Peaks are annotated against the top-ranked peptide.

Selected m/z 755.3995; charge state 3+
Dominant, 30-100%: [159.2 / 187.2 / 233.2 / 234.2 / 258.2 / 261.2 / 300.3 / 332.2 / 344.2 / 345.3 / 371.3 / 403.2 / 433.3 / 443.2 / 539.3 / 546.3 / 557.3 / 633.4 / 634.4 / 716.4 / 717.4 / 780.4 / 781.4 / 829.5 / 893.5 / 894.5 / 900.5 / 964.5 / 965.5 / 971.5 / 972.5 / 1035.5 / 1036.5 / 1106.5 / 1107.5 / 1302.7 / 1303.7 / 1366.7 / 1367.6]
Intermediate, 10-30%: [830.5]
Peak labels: 234.2 -> y2 +SK, 433.3 -> y4 +AQ, 546.3 -> y5 +L, 633.4 -> y6 +S, 780.4 -> y7 +M(ox), 893.5 -> y8 +L, 964.5 -> y9 +A, 1035.5 -> y10 +A, 1106.5 -> y11 +A, 1366.7 -> y13 +PY, 187.2 -> b2 +SV, 300.3 -> b3 +I, 371.3 -> b4 +A, 557.3 -> b6 +GE, 539.3 -> b6-H2O, 159.2 -> a2, 634.4 -> y6 isotope, 781.4 -> y7 isotope, 894.5 -> y8 isotope, 965.5 -> y9 isotope, 1107.5 -> y11 isotope
ID: SVIAGEIVEPYAAALM(ox)SLAQSK (prob. 99%)
Modifications: oxidation on M16 | Chemical formula: C100H166N24O33S | Calculated monoisotopic mass: 2263.1770 Da | Mass error: -0.1 ppm | Matched intensity: 62% | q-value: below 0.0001 | Protein: ATP synthase subunit delta (atpH, Q112Z5) | Location: 2-23 | Organism: Trichodesmium erythraeum | Measured neutral mass: 2263.177 Da | Stretches of unproven order: S1-V2, G5-E6, I7-E9, P10-Y11, A19-Q20, S21-K22

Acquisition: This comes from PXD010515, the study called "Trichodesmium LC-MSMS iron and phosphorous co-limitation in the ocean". Taxon: Trichodesmium erythraeum IMS101. The digest was prepared with trypsin. The instrument in this experiment was Orbitrap Fusion. Fragment tolerance: 0.5 m/z.